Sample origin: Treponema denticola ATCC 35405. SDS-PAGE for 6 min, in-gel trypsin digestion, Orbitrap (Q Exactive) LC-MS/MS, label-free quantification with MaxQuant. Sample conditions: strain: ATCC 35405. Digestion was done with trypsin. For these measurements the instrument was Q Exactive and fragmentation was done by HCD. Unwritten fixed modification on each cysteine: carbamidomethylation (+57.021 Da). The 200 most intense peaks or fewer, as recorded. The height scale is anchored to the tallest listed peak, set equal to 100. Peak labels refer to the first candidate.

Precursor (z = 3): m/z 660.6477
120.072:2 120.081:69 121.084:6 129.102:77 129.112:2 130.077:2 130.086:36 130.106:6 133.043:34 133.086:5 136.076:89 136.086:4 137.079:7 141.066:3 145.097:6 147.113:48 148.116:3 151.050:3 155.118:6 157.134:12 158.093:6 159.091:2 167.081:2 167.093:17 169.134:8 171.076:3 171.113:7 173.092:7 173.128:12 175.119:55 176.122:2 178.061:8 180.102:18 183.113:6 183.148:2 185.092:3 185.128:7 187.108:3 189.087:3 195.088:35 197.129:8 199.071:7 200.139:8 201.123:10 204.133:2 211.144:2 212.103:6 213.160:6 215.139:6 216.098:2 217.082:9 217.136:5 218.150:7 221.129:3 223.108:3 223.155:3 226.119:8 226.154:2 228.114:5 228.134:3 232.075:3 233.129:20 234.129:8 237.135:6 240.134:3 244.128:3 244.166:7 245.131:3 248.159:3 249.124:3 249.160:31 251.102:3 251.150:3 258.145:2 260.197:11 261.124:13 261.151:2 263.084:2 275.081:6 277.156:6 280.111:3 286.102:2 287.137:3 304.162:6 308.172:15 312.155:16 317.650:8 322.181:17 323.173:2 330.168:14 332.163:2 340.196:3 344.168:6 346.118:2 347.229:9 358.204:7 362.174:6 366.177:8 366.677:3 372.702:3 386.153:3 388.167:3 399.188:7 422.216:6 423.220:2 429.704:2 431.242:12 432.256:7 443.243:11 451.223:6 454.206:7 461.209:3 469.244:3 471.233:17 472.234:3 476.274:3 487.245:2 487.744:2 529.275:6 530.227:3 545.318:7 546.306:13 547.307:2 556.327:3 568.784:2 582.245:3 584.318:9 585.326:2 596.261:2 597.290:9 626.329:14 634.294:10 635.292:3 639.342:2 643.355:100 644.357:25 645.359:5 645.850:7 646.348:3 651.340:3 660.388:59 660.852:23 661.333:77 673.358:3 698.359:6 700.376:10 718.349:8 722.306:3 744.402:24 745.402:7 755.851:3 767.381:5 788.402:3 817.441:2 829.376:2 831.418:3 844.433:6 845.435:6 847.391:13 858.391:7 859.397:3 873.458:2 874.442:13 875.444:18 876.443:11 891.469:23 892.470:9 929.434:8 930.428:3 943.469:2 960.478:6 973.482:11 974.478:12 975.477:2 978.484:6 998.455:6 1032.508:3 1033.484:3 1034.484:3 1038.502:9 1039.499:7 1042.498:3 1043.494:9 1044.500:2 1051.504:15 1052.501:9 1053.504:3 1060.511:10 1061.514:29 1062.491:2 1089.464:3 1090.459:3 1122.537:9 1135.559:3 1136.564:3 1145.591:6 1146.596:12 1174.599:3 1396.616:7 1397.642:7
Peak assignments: 175.119: y1 +R, 304.162: y2 +E, 432.256: y3 +K, 546.306: y4 +N, 643.355: y5 +P, 322.181: y5 2+, 744.402: y6 +T, 372.702: y6 2+, 891.469: y7 +F, 1051.504: y8 +C, 1122.537: y9 +A, 1396.616: y11 +NC, 277.156: b2 +YL, 471.233: b4 +GH, 584.318: b5 +I, 698.359: b6 +N, 858.391: b7 +C, 429.704: b7 2+, 929.434: b8 +A, 1089.464: b9 +C, 158.093: y1-NH3, 287.137: y2-NH3, 529.275: y4-NH3, 626.329: y5-NH3, 873.458: y7-H2O, 874.442: y7-NH3, 1033.484: y8-H2O, 1034.484: y8-NH3, 249.160: a2, 443.243: a4, 556.327: a5, 308.172: internal-LGH, 340.196: internal-PNK, 346.118: internal-NCA, 388.167: internal-INC, 422.216: internal-GHIN, 469.244: internal-PNKE, 120.081: Imm-F, 133.043: Imm-C(cam), 136.076: Imm-Y, 121.084: Imm-F M+1, 137.079: Imm-Y M+1, 176.122: y1 M+1, 423.220: internal-GHIN M+1, 472.234: b4 M+1, 547.307: y4 M+1, 585.326: b5 M+1, 644.357: y5 M+1, 645.359: y5 M+2, 745.402: y6 M+1, 859.397: b7 M+1, 892.470: y7 M+1, 1052.501: y8 M+1, 1053.504: y8 M+2, 1090.459: b9 M+1
Assignment: YLGHINCACFTPNKER
Conf.: 0.99
Mods: only the fixed ones
Theoretical neutral mass: 1978.9142 Da
Error: +3.6 ppm
Explained intensity: 39%
Bonds covered: 13 of 15
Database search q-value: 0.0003
Order taken from the database: Y1-L2, G3-H4